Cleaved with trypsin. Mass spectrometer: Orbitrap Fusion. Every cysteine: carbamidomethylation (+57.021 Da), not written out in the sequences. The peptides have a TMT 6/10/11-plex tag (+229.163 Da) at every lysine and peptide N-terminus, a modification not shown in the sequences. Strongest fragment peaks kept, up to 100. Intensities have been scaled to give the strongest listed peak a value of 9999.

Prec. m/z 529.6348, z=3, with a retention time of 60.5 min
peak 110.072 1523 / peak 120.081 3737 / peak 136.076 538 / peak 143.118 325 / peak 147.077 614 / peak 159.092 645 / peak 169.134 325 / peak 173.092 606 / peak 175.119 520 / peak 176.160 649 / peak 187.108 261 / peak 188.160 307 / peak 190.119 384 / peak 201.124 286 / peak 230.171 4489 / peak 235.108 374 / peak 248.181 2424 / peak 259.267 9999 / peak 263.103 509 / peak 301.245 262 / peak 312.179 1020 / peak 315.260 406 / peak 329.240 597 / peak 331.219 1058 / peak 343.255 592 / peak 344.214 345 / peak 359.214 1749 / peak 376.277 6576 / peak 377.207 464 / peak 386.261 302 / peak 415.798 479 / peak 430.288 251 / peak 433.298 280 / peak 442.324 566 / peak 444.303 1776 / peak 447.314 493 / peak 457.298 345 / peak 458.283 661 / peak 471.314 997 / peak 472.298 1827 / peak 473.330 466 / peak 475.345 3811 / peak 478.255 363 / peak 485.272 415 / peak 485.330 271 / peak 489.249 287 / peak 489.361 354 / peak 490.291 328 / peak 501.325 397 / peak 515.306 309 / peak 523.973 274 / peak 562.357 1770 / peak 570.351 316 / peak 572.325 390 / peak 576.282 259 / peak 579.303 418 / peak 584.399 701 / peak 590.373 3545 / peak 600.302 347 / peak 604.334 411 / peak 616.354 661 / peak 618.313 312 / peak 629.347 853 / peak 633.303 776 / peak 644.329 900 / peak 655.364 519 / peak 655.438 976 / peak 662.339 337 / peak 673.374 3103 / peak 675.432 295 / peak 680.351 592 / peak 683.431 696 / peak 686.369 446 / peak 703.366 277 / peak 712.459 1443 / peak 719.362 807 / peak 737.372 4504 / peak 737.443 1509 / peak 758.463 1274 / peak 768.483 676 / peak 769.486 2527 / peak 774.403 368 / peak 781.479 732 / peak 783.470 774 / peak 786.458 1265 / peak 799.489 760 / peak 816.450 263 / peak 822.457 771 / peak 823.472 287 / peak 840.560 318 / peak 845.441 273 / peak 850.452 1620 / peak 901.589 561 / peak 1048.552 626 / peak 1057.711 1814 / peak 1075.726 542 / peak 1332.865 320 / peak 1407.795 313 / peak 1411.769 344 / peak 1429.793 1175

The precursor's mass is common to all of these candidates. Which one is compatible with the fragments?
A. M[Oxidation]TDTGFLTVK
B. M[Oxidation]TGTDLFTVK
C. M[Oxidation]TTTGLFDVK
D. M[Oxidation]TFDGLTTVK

C; M[Oxidation]TTTGLFDVK. Per candidate, the matched b and y ions number 4 for A, 4 for B, 10 for C and 4 for D.

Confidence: secure, 99%
Labelled peaks: 120.081: Imm-F, 230.171: whole tag, 376.277: y1, 377.207: b1, 475.345: y2, 478.255: b2, 515.306: b3-CH4SO, 579.303: b3, 590.373: y3, 616.354: b4-CH4SO, 662.339: b4-H2O, 673.374: b5-CH4SO, 680.351: b4, 719.362: b5-H2O, 737.372: b5, 737.443: y4, 786.458: b6-CH4SO, 822.457: a6, 850.452: b6, 1048.552: b8-CH4SO